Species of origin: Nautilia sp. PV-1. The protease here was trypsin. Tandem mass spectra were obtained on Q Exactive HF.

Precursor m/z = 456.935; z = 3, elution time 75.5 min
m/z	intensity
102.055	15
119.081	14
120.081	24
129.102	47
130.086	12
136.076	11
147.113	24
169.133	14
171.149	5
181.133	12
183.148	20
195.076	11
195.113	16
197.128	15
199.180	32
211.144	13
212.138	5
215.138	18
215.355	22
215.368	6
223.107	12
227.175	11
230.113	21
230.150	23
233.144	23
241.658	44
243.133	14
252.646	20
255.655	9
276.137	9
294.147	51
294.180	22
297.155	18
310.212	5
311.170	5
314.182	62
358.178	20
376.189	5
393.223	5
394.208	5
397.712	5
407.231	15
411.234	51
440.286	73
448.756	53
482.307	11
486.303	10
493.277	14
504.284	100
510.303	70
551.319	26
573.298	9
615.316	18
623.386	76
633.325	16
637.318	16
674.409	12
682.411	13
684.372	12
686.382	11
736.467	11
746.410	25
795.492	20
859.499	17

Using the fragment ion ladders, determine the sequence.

The precursor appears at m/z 456.935 with charge 3+; its neutral mass is 1367.783 Da.

y ladder, read from the C-terminal end, beginning with water plus a proton (19.018):
y1 147.113: +128.095 = K
y2 294.147: +147.034 = M(+15.99)
y3 407.231: +113.084 = L/I
y4 504.284: +97.053 = P
y5 633.325: +129.041 = E
y6 746.410: +113.085 = L/I
y7 859.499: +113.089 = L/I
Gap between the last y ion and the whole peptide (MH+): 509.29 = a gap that this step does not resolve

Start at 1.007 (a proton) and follow the b series from the N-terminus:
b? 314.182: +313.175 = a gap that this step does not resolve
b? 411.234: +97.052 = P
b? 510.303: +99.069 = V
b? 623.386: +113.083 = L/I
b? 736.467: +113.081 = L/I

So far the sequence reads {313.175}PVLLEPLM(+15.99)K, with masses in place of the unread parts. Read L as L or I.

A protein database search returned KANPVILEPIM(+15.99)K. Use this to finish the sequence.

313.175 Da is KAN, whose residues add up to 313.175.
The peptide's calculated mass is 1367.785 Da.

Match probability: 99%
Peaks accounted for: y1 +K at 147.113, y2 +M(+15.99) at 294.147, y3 +I at 407.231, y4 +P at 504.284, y4²⁺ at 252.646, y5 +E at 633.325, y6 +L at 746.410, y7 +I at 859.499, b3 +KAN at 314.182, b4 +P at 411.234, b5 +V at 510.303, b5²⁺ at 255.655, b6 +I at 623.386, b7 +L at 736.467, y1-H2O at 129.102, y1-NH3 at 130.086, y2-CH4SO at 230.150, y2-H2O at 276.137, y4-CH4SO at 440.286, y5-H2O at 615.316, y6-CH4SO at 682.411, y7-CH4SO at 795.492, b3-NH3 at 297.155, b4-H2O at 393.223, b4-NH3 at 394.208, b5-NH3 at 493.277, a5 at 482.307, internal PV-CO at 169.133, internal PI-CO at 183.148, internal PV at 197.128, internal IL-CO at 199.180, internal PI at 211.144, internal LE-CO at 215.138, internal IL at 227.175, internal LE at 243.133, internal PVI at 310.212, internal NPV at 311.170, internal PIM(+15.99) at 358.178, Imm-E at 102.055